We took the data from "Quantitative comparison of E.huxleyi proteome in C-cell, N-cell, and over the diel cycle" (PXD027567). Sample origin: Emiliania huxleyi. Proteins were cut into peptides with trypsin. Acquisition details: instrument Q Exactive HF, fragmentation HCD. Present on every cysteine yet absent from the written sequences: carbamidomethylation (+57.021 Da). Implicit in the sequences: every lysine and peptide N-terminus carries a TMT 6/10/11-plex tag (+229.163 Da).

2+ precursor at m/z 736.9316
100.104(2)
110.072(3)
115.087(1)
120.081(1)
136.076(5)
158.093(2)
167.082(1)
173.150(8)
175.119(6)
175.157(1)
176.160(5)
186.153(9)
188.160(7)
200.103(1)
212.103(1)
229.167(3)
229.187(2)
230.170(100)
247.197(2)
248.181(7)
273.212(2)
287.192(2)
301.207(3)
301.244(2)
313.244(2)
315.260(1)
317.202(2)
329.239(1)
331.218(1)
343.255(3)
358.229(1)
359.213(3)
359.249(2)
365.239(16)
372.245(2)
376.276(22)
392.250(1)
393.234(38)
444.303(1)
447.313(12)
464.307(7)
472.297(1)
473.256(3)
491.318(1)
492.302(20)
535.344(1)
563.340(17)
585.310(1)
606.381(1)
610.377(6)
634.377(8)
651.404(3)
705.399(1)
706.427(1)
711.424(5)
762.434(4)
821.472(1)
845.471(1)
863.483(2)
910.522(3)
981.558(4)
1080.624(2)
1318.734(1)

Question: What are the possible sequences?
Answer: YVAAQTYAK
Est. probability: 0.99

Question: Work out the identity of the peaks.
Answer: 376.276: y1, 447.313: y2, 610.377: y3, 711.424: y4, 910.522: y6, 981.558: y7, 1080.624: y8, 393.234: b1, 492.302: b2, 563.340: b3, 634.377: b4, 762.434: b5, 863.483: b6, 359.249: y1-NH3, 821.472: y5-H2O, 845.471: b6-H2O, 365.239: a1, 464.307: a2, 535.344: a3, 606.381: a4, 200.103: internal AQ, 136.076: Y immonium, 230.170: intact tag

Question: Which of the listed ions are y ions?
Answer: y1, y2, y3, y4, y6, y7 and y8.

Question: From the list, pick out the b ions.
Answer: b1, b2, b3, b4, b5 and b6.

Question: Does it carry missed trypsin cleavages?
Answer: It has none.

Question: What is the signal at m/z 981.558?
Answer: The ion observed at m/z 981.558 is y7. It represents the last 7 residues (AAQTYAK), charge 1+.